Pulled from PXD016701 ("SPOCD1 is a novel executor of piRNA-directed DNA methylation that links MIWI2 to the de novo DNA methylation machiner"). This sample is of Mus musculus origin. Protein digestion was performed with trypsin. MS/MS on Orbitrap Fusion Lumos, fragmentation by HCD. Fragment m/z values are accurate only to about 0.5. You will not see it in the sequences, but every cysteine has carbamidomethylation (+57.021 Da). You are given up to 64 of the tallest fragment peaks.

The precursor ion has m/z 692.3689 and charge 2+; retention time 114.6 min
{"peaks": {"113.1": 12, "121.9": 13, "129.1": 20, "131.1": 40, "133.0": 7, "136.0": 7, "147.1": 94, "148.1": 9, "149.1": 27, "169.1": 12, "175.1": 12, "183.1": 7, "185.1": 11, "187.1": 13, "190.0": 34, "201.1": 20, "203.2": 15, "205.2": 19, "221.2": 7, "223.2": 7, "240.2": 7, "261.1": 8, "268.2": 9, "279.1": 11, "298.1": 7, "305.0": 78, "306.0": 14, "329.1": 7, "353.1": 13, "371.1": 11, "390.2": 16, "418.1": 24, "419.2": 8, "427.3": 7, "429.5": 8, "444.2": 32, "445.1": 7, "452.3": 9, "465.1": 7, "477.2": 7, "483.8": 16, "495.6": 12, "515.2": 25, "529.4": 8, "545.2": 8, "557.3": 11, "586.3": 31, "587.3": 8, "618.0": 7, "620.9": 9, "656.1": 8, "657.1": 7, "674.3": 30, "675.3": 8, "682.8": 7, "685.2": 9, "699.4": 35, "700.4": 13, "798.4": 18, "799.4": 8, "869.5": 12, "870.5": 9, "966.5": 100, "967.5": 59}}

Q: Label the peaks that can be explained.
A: 175.1 (y1) | 444.2 (y4) | 586.3 (y6) | 699.4 (y7) | 869.5 (y9) | 966.5 (y10) | 483.8 (y10++) | 190.0 (b1) | 305.0 (b2) | 418.1 (b3) | 685.2 (b6) | 329.1 (y3-H2O) | 427.3 (y4-NH3) | 390.2 (a3) | 515.2 (b4 or y5) | 798.4 (b7 or y8) | 419.2 (b3 iso1) | 445.1 (y4 iso1) | 587.3 (y6 iso1) | 700.4 (y7 iso1) | 967.5 (y10 iso1)

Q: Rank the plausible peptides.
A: {"(+42.01)-M(+15.99)DLPAVLAAPATR": "confident"}